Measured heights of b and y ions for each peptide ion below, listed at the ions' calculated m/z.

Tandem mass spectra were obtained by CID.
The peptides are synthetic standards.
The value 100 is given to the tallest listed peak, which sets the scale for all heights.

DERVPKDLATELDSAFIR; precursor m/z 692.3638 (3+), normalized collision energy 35
1) 1235.663|4% (y11)
2) 1122.579|18% (y10)
3) 1051.542|68% (y9)
4) 1024.542|11% (b9)
5) 953.505|11% (b8)
6) 950.986|37% (b17²⁺)
7) 950.494|59% (y8)
8) 916.007|2% (y16²⁺)
9) 894.444|11% (b16²⁺)
10) 840.421|23% (b7)
11) 837.957|5% (y15²⁺)
12) 821.452|93% (y7)
13) 820.910|5% (b15²⁺)
14) 788.422|9% (y14²⁺)
15) 785.391|11% (b14²⁺)
16) 741.875|57% (b13²⁺)
17) 725.394|20% (b6)
18) 708.367|100% (y6)
19) 684.362|27% (b12²⁺)
20) 675.849|18% (y12²⁺)
21) 627.820|25% (b11²⁺)
22) 618.335|5% (y11²⁺)
23) 597.299|11% (b5)
24) 593.341|63% (y5)
25) 563.299|11% (b10²⁺)
26) 561.793|7% (y10²⁺)
27) 526.275|11% (y9²⁺)
28) 512.775|21% (b9²⁺)
29) 506.309|21% (y4)
30) 500.246|64% (b4)
31) 477.256|16% (b8²⁺)
32) 435.271|16% (y3)
33) 420.714|20% (b7²⁺)
34) 411.229|11% (y7²⁺)
35) 401.178|21% (b3)
36) 363.201|4% (b6²⁺)
37) 354.687|4% (y6²⁺)
38) 288.203|4% (y2)
39) 245.077|2% (b2)
40) 201.093|2% (b3²⁺)

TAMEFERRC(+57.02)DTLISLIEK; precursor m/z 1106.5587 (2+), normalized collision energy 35
1) 1936.962|19% (b16)
2) 1823.878|19% (b15)
3) 1779.942|3% (y14)
4) 1710.794|4% (b14)
5) 1632.874|2% (y13)
6) 1623.762|72% (b13)
7) 1510.678|29% (b12)
8) 1503.831|5% (y12)
9) 1397.594|6% (b11)
10) 1347.730|69% (y11)
11) 1296.546|5% (b10)
12) 1191.629|26% (y10)
13) 1056.035|3% (y17²⁺)
14) 1033.506|10% (b17²⁺)
15) 1031.598|11% (y9)
16) 1021.488|49% (b8)
17) 968.985|11% (b16²⁺)
18) 954.996|3% (y15²⁺)
19) 916.571|9% (y8)
20) 912.443|10% (b15²⁺)
21) 890.475|40% (y14²⁺)
22) 865.387|6% (b7)
23) 855.901|12% (b14²⁺)
24) 816.941|13% (y13²⁺)
25) 815.524|16% (y7)
26) 812.385|20% (b13²⁺)
27) 755.842|28% (b12²⁺)
28) 752.419|4% (y12²⁺)
29) 709.286|15% (b6)
30) 702.440|38% (y6)
31) 699.300|14% (b11²⁺)
32) 674.369|10% (y11²⁺)
33) 648.777|9% (b10²⁺)
34) 591.263|4% (b9²⁺)
35) 589.356|100% (y5)
36) 580.244|6% (b5)
37) 502.324|10% (y4)
38) 433.175|2% (b4)
39) 389.239|24% (y3)

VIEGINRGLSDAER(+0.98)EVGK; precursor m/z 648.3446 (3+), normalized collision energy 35
1) 922.479|3% (y17²⁺)
2) 865.937|100% (y16²⁺)
3) 801.416|27% (y15²⁺)
4) 772.905|3% (y14²⁺)
5) 716.363|9% (y13²⁺)
6) 581.291|4% (y11²⁺)
7) 577.812|9% (b11²⁺)
8) 512.308|1% (b5)
9) 496.238|1% (y9²⁺)
10) 399.224|1% (b4)
11) 342.202|2% (b3)
12) 213.160|5% (b2)